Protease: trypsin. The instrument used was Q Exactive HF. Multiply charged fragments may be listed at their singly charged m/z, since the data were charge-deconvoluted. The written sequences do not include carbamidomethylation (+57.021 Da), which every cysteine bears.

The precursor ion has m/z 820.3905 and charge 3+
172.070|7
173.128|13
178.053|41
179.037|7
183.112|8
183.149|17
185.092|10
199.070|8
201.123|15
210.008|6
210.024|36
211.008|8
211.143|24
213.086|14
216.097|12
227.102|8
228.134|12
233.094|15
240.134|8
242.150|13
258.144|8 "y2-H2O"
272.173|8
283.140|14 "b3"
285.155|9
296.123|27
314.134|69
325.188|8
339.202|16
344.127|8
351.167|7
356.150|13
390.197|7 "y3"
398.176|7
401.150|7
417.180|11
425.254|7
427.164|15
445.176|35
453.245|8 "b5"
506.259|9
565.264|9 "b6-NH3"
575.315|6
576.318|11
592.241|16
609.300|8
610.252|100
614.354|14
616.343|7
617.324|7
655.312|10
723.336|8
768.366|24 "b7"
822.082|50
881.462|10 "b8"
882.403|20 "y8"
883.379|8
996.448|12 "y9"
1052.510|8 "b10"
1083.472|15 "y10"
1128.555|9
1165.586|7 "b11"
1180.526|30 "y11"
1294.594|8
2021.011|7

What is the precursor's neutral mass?
(m/z − 1.00728) × 3 = 2458.150 Da.

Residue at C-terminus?
The residue is lysine (K).

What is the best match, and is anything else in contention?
{"PGQGLEWIGNINPSNGGTNYNEK": "firm, 99%"}